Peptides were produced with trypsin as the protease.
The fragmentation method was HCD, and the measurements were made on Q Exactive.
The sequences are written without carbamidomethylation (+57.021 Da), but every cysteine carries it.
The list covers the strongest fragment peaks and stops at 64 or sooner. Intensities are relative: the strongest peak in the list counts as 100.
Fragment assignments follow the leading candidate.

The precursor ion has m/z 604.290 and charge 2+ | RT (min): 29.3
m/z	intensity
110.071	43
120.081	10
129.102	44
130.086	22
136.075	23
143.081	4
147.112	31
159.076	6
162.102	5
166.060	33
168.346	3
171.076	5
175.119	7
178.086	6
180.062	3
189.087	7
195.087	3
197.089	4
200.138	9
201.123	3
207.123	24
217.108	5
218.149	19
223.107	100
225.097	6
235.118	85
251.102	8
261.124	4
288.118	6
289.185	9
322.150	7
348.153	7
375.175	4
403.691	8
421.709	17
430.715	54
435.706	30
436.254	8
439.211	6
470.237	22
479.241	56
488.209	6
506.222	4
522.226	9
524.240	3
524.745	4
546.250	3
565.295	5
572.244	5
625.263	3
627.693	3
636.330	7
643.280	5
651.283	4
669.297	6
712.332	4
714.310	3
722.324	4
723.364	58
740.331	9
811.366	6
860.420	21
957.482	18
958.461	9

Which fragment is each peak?
223.107: a2 | 235.118: int. PH | 723.364: y7 | 479.241: y9^2 | 430.715: y8^2 | 129.102: y1-H2O | 110.071: Imm-H | 147.112: y1 | 207.123: int. PH-CO | 136.075: Imm-Y | 130.086: y1-NH3 | 470.237: y9-H2O^2 | 860.420: y8 | 218.149: y2 | 957.482: y9 | 421.709: y8-H2O^2 | 120.081: Imm-F | 289.185: y3 | 522.226: b10-H2O^2 | 200.138: y2-H2O | 436.254: y4 | 251.102: b2 | 636.330: y6 | 322.150: int. PHS | 348.153: b3 | 159.076: int. SA | 669.297: int. PHSAEF | 288.118: int. SAE | 225.097: int. HS | 572.244: b5 | 565.295: y5 | 643.280: b6 | 143.081: int. AA | 261.124: int. YP | 201.123: y2-NH3

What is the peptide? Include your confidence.
SYPHSAEFAAK (prob. 0.99)

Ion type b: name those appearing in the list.
b2, b3, b5 and b6.

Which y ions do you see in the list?
y1, y2, y3, y4, y5, y6, y7, y8 and y9.

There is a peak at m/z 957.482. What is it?
m/z 957.482: y9, the last 9 residues (PHSAEFAAK), charge 1+.